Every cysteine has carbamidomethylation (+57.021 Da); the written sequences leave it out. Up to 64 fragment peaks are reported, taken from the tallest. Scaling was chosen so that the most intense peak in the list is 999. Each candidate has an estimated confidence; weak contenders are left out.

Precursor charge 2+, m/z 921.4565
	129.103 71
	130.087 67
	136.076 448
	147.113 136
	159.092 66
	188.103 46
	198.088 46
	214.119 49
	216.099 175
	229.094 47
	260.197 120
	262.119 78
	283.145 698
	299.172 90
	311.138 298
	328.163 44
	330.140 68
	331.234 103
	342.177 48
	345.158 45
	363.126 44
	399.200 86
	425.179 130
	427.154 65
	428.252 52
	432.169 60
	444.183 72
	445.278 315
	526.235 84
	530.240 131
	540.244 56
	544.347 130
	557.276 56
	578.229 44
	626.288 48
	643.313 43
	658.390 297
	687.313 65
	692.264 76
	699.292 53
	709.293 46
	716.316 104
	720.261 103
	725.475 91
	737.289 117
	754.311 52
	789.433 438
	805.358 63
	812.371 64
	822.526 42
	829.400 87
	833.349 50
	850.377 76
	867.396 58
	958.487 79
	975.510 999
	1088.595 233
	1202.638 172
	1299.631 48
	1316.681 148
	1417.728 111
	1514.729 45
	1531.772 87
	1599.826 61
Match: YFNTNNIWMNVNAIK (confidence 99%)
Modifications: none | Chemical formula: C84H124N22O23S | Theoretical neutral mass: 1840.8930 Da | Explained intensity: 81% | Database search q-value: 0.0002 | Source protein: UTP--glucose-1-phosphate uridylyltransferase (SMACR_04810, A0A8S8ZWD4) | Location: 335-349 | Protein's organism: Sordaria macrospora | Precursor neutral mass: 1840.898 Da | Stretches of unproven order: Y1-F2
Ion assignments: 975.51 [y8]; 283.15 [a2]; 136.08 [immonium Y]; 789.43 [y7]; 445.28 [y4]; 311.14 [b2]; 658.39 [y6]; 1088.60 [y9]; 216.10 [int. NT]; 1202.64 [y10]; 1316.68 [y11]; 147.11 [y1]; 425.18 [b3]; 544.35 [y5]; 260.20 [y2]; 737.29 [b6-NH3]; 1417.73 [y12]; 331.23 [y3]; 299.17 [int. NAI]; 1531.77 [y13]; 399.20 [int. NVNA]; 526.24 [b4]; 958.49 [y8-NH3]; 262.12 [int. FN]; 850.38 [b7-NH3]; 444.18 [int. NTNN]; 129.10 [y1-H2O]; 330.14 [int. NTN]; 130.09 [y1-NH3]; 159.09 [immonium W]; 432.17 [int. WMN]; 867.40 [b7]; 754.31 [b6]; 428.25 [y4-NH3]; 214.12 [int. NV]; 342.18 [int. NNI]; 229.09 [int. NN]; 188.10 [int. NT-CO]; 198.09 [int. NT-H2O]; 345.16 [int. MNV]; 328.16 [int. NVN]

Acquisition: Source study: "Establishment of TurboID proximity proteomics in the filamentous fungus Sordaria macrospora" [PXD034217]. Sample species: Sordaria macrospora. The enzyme used for digestion was trypsin. The instrument in this experiment was Q Exactive HF. Fragment peaks have been charge-reduced to 1+ wherever their charge could be determined.